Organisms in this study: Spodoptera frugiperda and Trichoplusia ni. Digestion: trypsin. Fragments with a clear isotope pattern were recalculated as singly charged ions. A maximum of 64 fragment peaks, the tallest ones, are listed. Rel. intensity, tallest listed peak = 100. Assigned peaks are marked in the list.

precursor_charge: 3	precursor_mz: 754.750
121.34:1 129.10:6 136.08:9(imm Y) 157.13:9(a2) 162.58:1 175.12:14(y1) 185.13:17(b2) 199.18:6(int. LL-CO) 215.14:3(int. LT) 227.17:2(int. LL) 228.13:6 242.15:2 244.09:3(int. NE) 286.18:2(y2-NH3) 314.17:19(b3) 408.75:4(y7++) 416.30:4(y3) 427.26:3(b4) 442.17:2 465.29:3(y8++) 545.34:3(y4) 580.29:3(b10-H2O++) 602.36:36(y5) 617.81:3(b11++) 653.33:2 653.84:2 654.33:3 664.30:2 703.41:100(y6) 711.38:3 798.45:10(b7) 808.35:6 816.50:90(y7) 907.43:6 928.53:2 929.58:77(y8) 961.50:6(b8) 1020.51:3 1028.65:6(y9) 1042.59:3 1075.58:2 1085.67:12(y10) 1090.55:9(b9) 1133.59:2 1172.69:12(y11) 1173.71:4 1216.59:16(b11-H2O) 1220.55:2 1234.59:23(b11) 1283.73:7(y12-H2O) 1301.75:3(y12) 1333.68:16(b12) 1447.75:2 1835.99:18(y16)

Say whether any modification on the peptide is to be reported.
The answer is no.

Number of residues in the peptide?
20 residues long.

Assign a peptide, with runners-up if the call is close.
1) LAEIKNEYESGVLLTGELKR: almost certain, 99%

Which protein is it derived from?
Tryptophan--tRNA ligase, cytoplasmic (LOC113498613, A0A7E5W1V2, Trichoplusia ni), residues 348 to 367.